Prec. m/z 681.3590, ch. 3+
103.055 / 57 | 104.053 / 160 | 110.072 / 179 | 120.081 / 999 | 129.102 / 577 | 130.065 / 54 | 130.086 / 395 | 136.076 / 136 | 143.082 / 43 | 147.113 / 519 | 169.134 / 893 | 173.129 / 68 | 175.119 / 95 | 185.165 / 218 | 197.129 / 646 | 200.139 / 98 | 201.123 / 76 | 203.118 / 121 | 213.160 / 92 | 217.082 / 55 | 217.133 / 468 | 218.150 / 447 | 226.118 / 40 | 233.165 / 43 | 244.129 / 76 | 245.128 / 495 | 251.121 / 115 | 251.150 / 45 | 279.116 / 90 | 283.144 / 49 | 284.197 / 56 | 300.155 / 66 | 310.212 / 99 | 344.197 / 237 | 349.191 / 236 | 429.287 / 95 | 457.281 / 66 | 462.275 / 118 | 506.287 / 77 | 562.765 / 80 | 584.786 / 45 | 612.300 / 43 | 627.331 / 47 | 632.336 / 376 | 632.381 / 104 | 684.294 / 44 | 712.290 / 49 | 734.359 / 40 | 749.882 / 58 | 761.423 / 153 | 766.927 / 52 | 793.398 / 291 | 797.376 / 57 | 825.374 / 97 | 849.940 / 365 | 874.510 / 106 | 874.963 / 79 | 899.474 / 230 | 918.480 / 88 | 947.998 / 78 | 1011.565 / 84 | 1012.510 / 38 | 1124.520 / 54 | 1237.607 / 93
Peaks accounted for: 120.081 [immonium F] | 169.134 [int. PV-28] | 197.129 [int. PV] | 129.102 [y1-18] | 147.113 [y1] | 245.128 [b2] | 217.133 [a2] | 218.150 [y2] | 130.086 [y1-17] | 632.336 [y17^3] | 849.940 [y15^2] | 793.398 [y14^2] | 344.197 [b3] | 349.191 [y3] | 899.474 [y16^2] | 185.165 [int. VI-28] | 110.072 [immonium H] | 104.053 [immonium M] | 761.423 [y7] | 462.275 [y4] | 874.510 [y8] | 632.381 [y6] | 310.212 [int. PVI] | 200.139 [y2-18] | 429.287 [a4] | 213.160 [int. VI] | 1011.565 [y9] | 947.998 [y17^2] | 506.287 [y9^2] | 244.129 [int. DK] | 201.123 [y2-17] | 457.281 [b4] | 300.155 [int. IEG] | 749.882 [y13^2] | 284.197 [int. GIL] | 217.082 [int. SE] | 251.150 [int. HI] | 584.786 [b10^2] | 734.359 [b13^2]
Peptide candidates:
#1 FPVISEDKDHIEGILMAK (near certain, 99%)
Modifications: none | Formula: C92H148N22O28S | Intensity explained: 84% | Source protein: Magnesium and cobalt efflux protein CorC (corC, P0AE80) | Organism: Escherichia coli | Residues the ladder does not order: E6-D9

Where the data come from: Organism(s): Escherichia coli. The sample: strain: K-12 BW25113; material: cell lysate (soluble high molecular weight proteome); treatment: crosslinked with disuccinimidyl suberate; extract: SEC fractions pooled, SCX and hSAX fractionation; fraction: SCX 18, hSAX 10. Proteolysis was carried out with trypsin. For these measurements the instrument was Q Exactive.